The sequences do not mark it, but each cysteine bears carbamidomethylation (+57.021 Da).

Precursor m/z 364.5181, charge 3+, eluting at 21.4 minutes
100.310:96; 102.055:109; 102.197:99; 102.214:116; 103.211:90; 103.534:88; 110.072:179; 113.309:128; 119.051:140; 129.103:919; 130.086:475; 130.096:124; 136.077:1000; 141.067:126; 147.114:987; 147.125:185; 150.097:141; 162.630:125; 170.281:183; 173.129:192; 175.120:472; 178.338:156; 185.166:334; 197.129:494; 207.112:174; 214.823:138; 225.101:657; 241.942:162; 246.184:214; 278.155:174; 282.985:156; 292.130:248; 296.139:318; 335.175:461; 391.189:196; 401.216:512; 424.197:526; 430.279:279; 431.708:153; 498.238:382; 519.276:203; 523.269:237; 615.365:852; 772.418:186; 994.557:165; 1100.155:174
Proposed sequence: SHAAGVAYGMK
Estimated confidence: confident
Formula: C47H74N14O14S | Calculated monoisotopic mass: 1090.5230 Da | Bonds covered: 8 of 10 | Termini: one end was not made by the enzyme | Residues whose order the peaks leave open: S1-H2, A4-G5
Assignments:
* 147.11 = y1
* 278.16 = y2
* 335.18 = y3
* 498.24 = y4
* 225.10 = b2
* 296.14 = b3
* 424.20 = b5
* 523.27 = b6
* 129.10 = y1-H2O
* 130.09 = y1-NH3
* 292.13 = internal AYG
* 110.07 = imm H
* 136.08 = imm Y

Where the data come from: The digesting enzyme was trypsin. Instrument: Orbitrap Fusion Lumos, HCD.